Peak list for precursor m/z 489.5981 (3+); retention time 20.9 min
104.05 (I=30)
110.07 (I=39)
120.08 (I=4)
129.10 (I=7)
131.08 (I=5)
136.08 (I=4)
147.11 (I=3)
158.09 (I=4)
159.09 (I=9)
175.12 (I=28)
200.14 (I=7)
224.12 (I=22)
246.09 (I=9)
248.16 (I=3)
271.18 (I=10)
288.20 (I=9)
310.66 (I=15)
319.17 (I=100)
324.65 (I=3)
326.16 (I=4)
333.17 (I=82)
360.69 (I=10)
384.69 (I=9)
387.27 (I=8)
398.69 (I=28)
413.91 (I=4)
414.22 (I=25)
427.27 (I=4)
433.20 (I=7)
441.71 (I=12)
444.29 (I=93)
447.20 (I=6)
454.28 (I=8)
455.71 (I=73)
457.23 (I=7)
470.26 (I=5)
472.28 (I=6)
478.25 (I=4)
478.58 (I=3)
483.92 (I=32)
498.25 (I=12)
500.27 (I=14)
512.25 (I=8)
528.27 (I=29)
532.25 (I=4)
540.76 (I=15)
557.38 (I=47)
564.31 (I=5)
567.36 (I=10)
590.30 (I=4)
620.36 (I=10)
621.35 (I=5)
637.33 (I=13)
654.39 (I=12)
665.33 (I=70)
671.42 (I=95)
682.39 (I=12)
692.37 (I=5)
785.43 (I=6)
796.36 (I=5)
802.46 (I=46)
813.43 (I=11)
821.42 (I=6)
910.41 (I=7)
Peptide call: WRNAHMNIGVIR 99%
Modifications: none
Chemical formula: C64H103N23O15S
Mass error: -0.0 ppm
Bond coverage: 9 of 11
Precursor neutral mass: 1465.772 Da
Order not shown by the fragments: W1-N3
Matched peaks:
104.05 → Imm-M
110.07 → Imm-H
158.09 → y1-NH3
159.09 → Imm-W
175.12 → y1
246.09 → internal MN
271.18 → y2-NH3
288.20 → y2
324.65 → b5-NH3^2+
326.16 → b2-NH3
333.17 → b5^2+
387.27 → y3
398.69 → b6^2+
427.27 → y4-NH3
444.29 → y4
447.20 → b7-NH3^2+
455.71 → b7^2+
457.23 → b3
470.26 → y8^2+
483.92 → p-NH3^3+
500.27 → a4
512.25 → b8^2+
528.27 → b4
532.25 → b9-NH3^2+
540.76 → b9^2+
557.38 → y5
590.30 → b10^2+
637.33 → a5
654.39 → y6-NH3
665.33 → b5
671.42 → y6
785.43 → y7-NH3
796.36 → b6
802.46 → y7
910.41 → b7

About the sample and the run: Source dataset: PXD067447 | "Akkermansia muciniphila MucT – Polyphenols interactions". Biological source: Akkermansia muciniphila ATCC BAA-835. Proteins were subjected to digestion with trypsin. The mass spectrometer used was Orbitrap Exploris 480, with HCD as the fragmentation method.